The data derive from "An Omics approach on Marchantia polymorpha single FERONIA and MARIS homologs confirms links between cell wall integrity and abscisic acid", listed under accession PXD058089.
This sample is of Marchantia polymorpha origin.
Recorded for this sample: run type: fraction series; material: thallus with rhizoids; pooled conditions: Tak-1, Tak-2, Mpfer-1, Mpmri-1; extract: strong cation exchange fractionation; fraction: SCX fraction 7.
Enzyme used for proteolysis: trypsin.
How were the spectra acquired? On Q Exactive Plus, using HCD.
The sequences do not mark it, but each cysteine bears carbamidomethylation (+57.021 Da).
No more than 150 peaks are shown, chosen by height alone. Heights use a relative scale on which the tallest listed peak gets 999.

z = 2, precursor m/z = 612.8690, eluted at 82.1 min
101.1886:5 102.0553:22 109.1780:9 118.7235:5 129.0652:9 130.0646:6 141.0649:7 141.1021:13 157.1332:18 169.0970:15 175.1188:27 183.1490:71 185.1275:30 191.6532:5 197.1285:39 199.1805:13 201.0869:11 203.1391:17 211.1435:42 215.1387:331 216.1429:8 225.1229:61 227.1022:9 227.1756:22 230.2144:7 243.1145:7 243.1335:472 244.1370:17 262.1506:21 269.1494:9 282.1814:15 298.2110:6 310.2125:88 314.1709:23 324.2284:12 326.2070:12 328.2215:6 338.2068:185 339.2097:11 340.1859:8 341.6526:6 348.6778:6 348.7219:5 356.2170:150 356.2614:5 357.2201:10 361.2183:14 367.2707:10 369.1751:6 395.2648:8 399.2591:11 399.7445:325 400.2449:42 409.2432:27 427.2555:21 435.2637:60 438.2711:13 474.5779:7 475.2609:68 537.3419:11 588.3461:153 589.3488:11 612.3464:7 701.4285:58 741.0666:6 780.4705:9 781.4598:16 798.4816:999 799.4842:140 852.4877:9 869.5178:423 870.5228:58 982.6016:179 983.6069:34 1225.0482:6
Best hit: ELIAPILNVSR (99%)
Elemental formula: C55H97N15O16; Matched intensity: 93%; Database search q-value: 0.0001; Measured neutral mass: 1223.723 Da
Identified fragments: y1 +R = 175.1188 | y2 +S = 262.1506 | y3 +V = 361.2183 | y4 +N = 475.2609 | y5 +L = 588.3461 | y6 +I = 701.4285 | y7 +P = 798.4816 | y7++ = 399.7445 | y8 +A = 869.5178 | y8++ = 435.2637 | y9 +I = 982.6016 | b2 +EL = 243.1335 | b3 +I = 356.2170 | b4 +A = 427.2555 | y7-H2O = 780.4705 | y7-NH3 = 781.4598 | y8-NH3 = 852.4877 | b2-H2O = 225.1229 | b3-H2O = 338.2068 | b4-H2O = 409.2432 | a1 = 102.0553 | a2 = 215.1387 | a3 = 328.2215 | a4 = 399.2591 | internal-AP-CO = 141.1021 | internal-IA-CO = 157.1332 | internal-AP = 169.0970 | internal-PI-CO = 183.1490 | internal-IA = 185.1275 | internal-LI-CO = 199.1805 | internal-PI = 211.1435 | internal-LI = 227.1756 | internal-IAP = 282.1814 | internal-LIA = 298.2110 | internal-PIL = 324.2284 | internal-LIAP = 395.2648 | internal-PILN = 438.2711 | internal-PILNV = 537.3419 | a2 isotope = 216.1429 | b2 isotope = 244.1370 | b3-H2O isotope = 339.2097 | b3 isotope = 357.2201 | y7++ isotope = 400.2449 | y5 isotope = 589.3488 | y7 isotope = 799.4842 | y8 isotope = 870.5228 | y9 isotope = 983.6069